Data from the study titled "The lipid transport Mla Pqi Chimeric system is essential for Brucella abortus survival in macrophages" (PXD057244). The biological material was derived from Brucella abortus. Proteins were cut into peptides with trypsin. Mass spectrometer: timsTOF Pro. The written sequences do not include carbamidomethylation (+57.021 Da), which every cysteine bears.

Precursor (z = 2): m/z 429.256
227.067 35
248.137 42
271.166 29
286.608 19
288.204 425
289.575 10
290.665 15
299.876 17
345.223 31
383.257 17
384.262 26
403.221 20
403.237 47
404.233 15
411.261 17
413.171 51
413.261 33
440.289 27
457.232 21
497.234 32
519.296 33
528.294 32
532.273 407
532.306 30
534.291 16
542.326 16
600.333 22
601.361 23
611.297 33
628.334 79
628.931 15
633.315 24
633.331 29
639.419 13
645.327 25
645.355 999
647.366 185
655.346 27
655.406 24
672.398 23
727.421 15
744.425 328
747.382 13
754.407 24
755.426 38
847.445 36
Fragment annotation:
| m/z | ion |
|---|---|
| 288.20 | y2 +IR |
| 532.27 | y4 +ED |
| 645.36 | y5 +I |
| 744.43 | y6 +V |
| 628.33 | y5-NH3 |
| 457.23 | VIED internal |
Peptide: LVIEDIR (90%); LVLEDLR (10%)
Mass alone cannot separate the I and L versions.
Mods: none | Matched intensity: 66% | Bonds covered: 4 of 6 | Neutral mass: 856.497 Da